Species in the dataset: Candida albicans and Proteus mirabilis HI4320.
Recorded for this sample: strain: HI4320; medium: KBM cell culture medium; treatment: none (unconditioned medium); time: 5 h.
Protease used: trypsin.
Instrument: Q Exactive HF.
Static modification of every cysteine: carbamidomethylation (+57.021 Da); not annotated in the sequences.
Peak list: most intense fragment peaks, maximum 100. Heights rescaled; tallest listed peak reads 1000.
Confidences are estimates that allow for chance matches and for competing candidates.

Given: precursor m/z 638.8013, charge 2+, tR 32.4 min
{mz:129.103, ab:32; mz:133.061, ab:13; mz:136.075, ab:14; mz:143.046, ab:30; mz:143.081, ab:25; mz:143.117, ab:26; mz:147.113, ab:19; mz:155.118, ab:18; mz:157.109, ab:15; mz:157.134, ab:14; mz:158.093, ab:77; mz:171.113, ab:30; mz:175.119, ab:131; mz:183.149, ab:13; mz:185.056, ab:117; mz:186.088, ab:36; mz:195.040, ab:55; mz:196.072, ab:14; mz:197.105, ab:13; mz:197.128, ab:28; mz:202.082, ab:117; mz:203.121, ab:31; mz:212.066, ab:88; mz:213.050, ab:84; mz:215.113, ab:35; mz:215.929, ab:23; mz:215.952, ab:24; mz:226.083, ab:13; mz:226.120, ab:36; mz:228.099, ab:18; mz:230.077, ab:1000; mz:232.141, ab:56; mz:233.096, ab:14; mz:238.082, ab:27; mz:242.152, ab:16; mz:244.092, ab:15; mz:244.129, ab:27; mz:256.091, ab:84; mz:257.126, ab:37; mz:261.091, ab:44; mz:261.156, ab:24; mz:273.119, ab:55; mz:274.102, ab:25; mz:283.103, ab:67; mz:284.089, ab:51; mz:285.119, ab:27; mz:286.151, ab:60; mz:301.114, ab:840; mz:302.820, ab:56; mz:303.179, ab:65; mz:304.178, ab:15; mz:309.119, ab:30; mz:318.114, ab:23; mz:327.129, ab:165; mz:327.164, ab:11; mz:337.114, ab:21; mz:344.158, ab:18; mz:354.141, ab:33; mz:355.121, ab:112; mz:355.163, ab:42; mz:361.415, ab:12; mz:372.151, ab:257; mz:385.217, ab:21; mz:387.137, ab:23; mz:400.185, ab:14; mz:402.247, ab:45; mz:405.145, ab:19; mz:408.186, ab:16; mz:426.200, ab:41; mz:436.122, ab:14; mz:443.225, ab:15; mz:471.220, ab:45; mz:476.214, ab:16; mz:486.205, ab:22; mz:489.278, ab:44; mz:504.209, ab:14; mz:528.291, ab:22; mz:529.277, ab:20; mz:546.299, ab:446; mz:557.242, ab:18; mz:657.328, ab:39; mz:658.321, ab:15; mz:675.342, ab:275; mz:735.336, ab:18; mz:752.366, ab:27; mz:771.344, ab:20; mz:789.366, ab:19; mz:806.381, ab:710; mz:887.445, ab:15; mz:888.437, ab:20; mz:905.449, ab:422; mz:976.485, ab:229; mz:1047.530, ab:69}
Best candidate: DNAAVMEGSVAGR
Confidence in the match: firm
Not ruled out: nothing close
Chemical formula: C50H85N17O20S
Calculated mass: 1275.5877 Da
Precursor mass error: +0.2 ppm
Explained intensity: 83%
Backbone bonds with an ion: 11 of 12
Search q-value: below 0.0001
Protein match: Phosphoribosylformylglycinamidine synthase (purL, B4EZW3)
Protein positions: 257-269
Residues the ladder does not order: D1-N2
Peak assignments:
143.081 → internal AA
143.117 → internal AV-CO
157.109 → y1-H2O
158.093 → y1-NH3
171.113 → internal AV
175.119 → y1
186.088 → internal NA
202.082 → a2
212.066 → b2-H2O
213.050 → b2-NH3
215.113 → y2-NH3
226.120 → internal GSV-H2O
230.077 → b2
232.141 → y2
233.096 → internal ME-CO
242.152 → internal AAV
244.129 → internal GSV
256.091 → internal EGS-H2O
257.126 → internal NAA
261.091 → internal ME
273.119 → a3
274.102 → internal EGS
283.103 → b3-H2O
284.089 → b3-NH3
286.151 → y3-NH3
301.114 → b3
303.179 → y3
318.114 → internal MEG
344.158 → a4
354.141 → b4-H2O
355.121 → b4-NH3
372.151 → b4
385.217 → y4-NH3
402.247 → y4
405.145 → internal MEGS
443.225 → a5
471.220 → b5
489.278 → y5
528.291 → y6-H2O
529.277 → y6-NH3
546.299 → y6
657.328 → y7-H2O
658.321 → y7-NH3
675.342 → y7
806.381 → y8
887.445 → y9-H2O
905.449 → y9
976.485 → y10
1047.530 → y11